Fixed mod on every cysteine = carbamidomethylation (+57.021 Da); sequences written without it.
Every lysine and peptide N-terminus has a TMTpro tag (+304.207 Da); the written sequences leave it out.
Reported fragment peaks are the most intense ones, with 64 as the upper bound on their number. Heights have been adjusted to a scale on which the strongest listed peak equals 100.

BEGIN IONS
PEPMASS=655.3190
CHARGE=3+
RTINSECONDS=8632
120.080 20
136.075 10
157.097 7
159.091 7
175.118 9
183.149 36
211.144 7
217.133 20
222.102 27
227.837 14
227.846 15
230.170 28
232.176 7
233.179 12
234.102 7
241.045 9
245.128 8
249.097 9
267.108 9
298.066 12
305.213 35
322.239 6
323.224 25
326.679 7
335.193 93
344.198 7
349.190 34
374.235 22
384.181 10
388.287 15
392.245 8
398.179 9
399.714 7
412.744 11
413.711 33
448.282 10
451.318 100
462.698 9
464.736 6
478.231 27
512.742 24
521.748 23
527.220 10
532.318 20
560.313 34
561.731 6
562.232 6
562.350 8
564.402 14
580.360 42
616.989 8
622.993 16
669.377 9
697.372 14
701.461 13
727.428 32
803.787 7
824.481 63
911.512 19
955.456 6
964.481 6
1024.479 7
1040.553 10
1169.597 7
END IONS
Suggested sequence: S[Phospho]WHEESPFEK (99%)
Calculated mass: 1962.9374 Da; Share of listed intensity explained: 53%; Protein: Dual specificity protein phosphatase 16 (DUSP16, Q9BY84); Observed mass: 1962.935 Da
Fragment ions:
451.318	y1
580.360	y2
727.428	y3
824.481	y4
412.744	y4^2
911.512	y5
1040.553	y6
1169.597	y7
398.179	b3^2
462.698	b4^2
527.220	b5^2
562.350	y2-18
560.313	b2-98
697.372	b3-98
349.190	b3-98^2
413.711	b4-98^2
955.456	b5-98
478.231	b5-98^2
521.748	b6-98^2
561.731	b6-18^2
217.133	internal PF-28
245.128	internal PF
249.097	internal HE-18
267.108	internal HE
120.080	imm. F
159.091	imm. W
305.213	tag ion
562.232	b6-18^2 iso1

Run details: This sample is of Homo sapiens origin. The study identifies TBK1 phosphorylation targets linked to ALS/FTD by comparing isogenic induced pluripotent stem cell lines with different TBK1 genotypes, both as proliferating stem cells and as induced excitatory neurons. Samples were multiplexed with TMTpro 18-plex labels and analysed by phosphoproteomics normalised to protein abundance. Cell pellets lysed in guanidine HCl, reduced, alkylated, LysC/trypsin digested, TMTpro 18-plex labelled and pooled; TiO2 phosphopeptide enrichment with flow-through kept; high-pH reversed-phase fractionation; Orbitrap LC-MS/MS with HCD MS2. Sample conditions: method: TMTpro 18-plex, Orbitrap HCD MS2. Proteolysis was carried out with trypsin. Fragmentation: HCD.